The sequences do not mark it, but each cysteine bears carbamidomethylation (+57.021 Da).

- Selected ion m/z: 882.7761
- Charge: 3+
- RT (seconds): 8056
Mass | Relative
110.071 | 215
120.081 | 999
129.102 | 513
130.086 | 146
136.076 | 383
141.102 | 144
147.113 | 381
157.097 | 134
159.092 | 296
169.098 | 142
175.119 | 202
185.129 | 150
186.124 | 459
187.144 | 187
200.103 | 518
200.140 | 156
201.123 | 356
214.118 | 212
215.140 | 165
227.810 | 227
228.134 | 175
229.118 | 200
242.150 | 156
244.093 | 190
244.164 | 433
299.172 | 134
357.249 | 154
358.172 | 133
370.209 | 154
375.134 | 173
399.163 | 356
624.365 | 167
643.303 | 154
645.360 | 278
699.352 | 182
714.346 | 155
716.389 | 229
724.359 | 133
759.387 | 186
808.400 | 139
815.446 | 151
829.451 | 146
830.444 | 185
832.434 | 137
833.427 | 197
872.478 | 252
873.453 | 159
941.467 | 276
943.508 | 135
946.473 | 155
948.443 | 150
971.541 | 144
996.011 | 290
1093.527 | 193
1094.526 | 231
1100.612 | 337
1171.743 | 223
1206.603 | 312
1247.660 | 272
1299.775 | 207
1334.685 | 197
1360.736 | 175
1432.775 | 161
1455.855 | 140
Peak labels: 175.119 [y1]; 759.387 [y6]; 872.478 [y7]; 971.541 [y8]; 1247.660 [y10]; 1360.736 [y11]; 716.389 [y12^2]; 157.097 [b2]; 129.102 [a2]; 110.071 [H immonium]; 120.081 [F immonium]; 136.076 [Y immonium]
Likeliest peptide: VGMDSTTVNYFALFEVINHSFVR
Est. probability: 90%
Elemental formula: C121H180N30O35S
Theoretical neutral mass: 2645.2948 Da
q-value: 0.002
Species: Mus musculus
Neutral mass: 2645.306 Da

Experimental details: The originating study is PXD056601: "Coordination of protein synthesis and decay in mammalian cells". Organism(s): Mus musculus. Cleavage enzyme: trypsin. Which instrument and fragmentation? Orbitrap Exploris 480 and HCD.